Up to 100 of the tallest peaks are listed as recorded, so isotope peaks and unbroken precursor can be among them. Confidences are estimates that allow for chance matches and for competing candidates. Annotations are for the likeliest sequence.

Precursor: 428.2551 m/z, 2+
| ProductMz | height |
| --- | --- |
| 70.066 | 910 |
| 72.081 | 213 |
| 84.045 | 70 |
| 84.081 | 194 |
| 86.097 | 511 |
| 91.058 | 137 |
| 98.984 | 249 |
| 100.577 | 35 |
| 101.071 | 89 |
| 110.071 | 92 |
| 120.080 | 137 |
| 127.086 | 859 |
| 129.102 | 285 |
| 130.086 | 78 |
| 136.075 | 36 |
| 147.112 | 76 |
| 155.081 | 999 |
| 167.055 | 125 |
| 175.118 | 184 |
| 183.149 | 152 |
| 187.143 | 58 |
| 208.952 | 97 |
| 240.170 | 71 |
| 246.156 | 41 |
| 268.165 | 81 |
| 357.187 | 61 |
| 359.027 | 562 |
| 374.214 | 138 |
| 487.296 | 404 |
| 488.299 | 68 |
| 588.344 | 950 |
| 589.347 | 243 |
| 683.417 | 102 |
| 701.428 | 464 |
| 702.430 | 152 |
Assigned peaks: y1+ = 175.12, y2+ = 246.16, y3+ = 374.21, y4+ = 487.30, y5+ = 588.34, y6+ = 701.43, b2+ = 155.08, b3+ = 268.17, y3-NH3+ = 357.19, y6-H2O+ = 683.42, a2+ = 127.09, a3+ = 240.17, imm P = 70.07, imm Q-NH3 = 84.05, imm L/I = 86.10, imm Q = 101.07, y4+ M+1 = 488.30, y5+ M+1 = 589.35, y6+ M+1 = 702.43
Likeliest peptide: GPLTLQAR, probability 0.99
PTMs: none; Chemical formula: C37H66N12O11; Monoisotopic mass: 854.4974 Da; Precursor mass error: -2.0 ppm

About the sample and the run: Species: Bos taurus. Conditions of this sample: strain: TBL20 (BL20 infected with Theileria annulata Hissar); material: extracellular vesicles from culture supernatant; treatment: Theileria annulata infection; time: 12 hours conditioning; medium: RPMI with 20% EV-depleted fetal calf serum; extract: ultracentrifugation EV pellet, tryptic digest. Protein digestion was performed with trypsin. Acquired on Q Exactive.